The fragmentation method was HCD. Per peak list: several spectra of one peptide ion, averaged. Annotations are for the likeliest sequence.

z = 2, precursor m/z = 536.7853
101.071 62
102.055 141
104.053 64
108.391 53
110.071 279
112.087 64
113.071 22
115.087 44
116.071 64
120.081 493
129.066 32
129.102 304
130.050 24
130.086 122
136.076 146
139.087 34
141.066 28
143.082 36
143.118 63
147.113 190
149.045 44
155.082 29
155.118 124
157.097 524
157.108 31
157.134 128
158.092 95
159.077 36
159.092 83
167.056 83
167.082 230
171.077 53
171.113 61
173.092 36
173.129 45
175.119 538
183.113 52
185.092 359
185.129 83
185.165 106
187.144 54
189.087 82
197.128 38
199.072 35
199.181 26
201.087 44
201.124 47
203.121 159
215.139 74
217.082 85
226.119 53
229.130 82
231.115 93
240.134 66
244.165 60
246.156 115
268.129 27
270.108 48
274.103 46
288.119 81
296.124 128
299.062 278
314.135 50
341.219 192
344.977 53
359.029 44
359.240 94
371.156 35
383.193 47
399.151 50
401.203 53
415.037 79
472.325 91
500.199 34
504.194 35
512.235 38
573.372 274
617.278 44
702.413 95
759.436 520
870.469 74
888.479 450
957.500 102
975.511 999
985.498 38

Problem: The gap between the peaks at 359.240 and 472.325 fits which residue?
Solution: The spacing comes out at 113.085. That corresponds to leucine or isoleucine (L/I), residue mass 113.084.

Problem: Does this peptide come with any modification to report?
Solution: No, none to report.

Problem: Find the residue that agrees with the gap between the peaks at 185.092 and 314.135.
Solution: The residue mass of glutamate (E) is 129.043, which matches the gap of 129.043.

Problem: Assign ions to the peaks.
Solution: 975.511 y9; 175.119 y1; 157.097 a2; 759.436 y7; 888.479 y8; 185.092 b2; 573.372 y5; 167.082 b2-H2O; 102.055 E immonium; 296.124 b3-H2O; 157.134 int(IA-CO); 246.156 y2; 957.500 y9-H2O; 158.092 y1-NH3; 702.413 y6; 359.240 y3; 472.325 y4; 217.082 int(SE); 185.129 int(IA); 229.130 y2-NH3; 189.087 int(SE-CO); 288.119 int(GET); 870.469 y8-H2O; 215.139 int(TL); 112.087 R-NH3 immonium; 187.144 int(TL-CO); 401.203 int(GETL); 314.135 b3; 270.108 int(GET-H2O); 274.103 int(SEG); 197.128 int(TL-H2O); 371.156 b4; 199.072 int(SE-H2O); 500.199 b5; 157.108 y1-H2O

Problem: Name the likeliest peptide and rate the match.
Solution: PSEGETLIAR
Confidence in the match: 0.99

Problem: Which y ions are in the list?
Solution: y1, y2, y3, y4, y5, y6, y7, y8 and y9.